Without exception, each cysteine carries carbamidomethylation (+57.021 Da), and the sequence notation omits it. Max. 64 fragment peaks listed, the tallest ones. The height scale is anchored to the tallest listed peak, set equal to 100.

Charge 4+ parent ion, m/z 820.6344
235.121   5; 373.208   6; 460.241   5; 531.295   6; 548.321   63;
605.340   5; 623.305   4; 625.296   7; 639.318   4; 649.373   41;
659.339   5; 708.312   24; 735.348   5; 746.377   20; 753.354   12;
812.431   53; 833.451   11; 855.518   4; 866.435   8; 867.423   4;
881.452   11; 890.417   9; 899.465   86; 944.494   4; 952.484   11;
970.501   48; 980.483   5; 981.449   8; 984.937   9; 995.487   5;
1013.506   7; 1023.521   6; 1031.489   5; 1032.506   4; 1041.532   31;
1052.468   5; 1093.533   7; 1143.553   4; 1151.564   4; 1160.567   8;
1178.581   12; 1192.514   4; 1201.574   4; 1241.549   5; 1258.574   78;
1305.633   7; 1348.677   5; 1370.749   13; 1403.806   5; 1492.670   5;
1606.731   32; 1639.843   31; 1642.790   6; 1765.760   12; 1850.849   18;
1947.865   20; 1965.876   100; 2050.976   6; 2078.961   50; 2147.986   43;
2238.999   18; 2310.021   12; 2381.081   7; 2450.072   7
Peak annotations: 548.321 y4 | 649.373 y5 | 812.431 y6 | 899.465 y7 | 970.501 y8 | 1041.532 y9 | 1201.574 y10 | 625.296 b6 | 753.354 b7 | 866.435 b8 | 980.483 b9 | 1143.553 b10 | 1258.574 b11 | 1606.731 b14 | 1850.849 b16 | 1965.876 b17 | 2078.961 b18 | 2238.999 b19 | 2310.021 b20 | 2381.081 b21 | 981.449 b26 3+ | 531.295 y4-NH3 | 881.452 y7-H2O | 952.484 y8-H2O | 1023.521 y9-H2O | 735.348 b7-H2O | 1241.549 b11-NH3 | 1947.865 b17-H2O | 2450.072 b22-H2O | 2050.976 a18 | 235.121 int. PH | 708.312 int. PHNPFD
Possible peptides:
- SLTDAHQLNYDPHNPFDICAASYTPLYR (prob. 0.99)
Modifications: only the fixed ones
Chemical formula: C146H211N39O46S
Theoretical neutral mass: 3278.5091 Da
Intensity explained: 74%
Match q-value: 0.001
Organism: Danio rerio
Order not shown by the fragments: S1-H6, P12-N14, P15-F16, P25-L26, Y27-R28

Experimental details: Biological source: Danio rerio. Proteolytic enzyme: trypsin. Spectra from Q Exactive HF. The peak lists were processed by MaxQuant, which moves fragments of known charge to their 1+ m/z.